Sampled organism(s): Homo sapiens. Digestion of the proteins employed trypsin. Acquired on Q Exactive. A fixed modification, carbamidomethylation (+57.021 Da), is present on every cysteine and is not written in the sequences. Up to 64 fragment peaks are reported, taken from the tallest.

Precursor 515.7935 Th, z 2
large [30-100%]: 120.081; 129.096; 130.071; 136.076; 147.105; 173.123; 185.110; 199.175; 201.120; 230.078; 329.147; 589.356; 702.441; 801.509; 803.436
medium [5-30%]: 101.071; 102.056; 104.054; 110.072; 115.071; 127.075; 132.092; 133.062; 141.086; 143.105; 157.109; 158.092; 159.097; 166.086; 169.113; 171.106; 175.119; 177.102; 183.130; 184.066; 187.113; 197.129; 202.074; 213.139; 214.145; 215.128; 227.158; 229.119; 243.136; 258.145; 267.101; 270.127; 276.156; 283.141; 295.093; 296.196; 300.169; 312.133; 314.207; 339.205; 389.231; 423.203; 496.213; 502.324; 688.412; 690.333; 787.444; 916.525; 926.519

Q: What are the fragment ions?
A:
276.156	y2 +EK
502.324	y4 +LL
589.356	y5 +S
702.441	y6 +L
801.509	y7 +V
230.078	b2 +ND
329.147	b3 +V
258.145	y2-H2O
296.196	internal LSL-H2O
314.207	internal LSL
102.056	imm(E)

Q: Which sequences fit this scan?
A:
#1 NDVLSLLEK - 0.99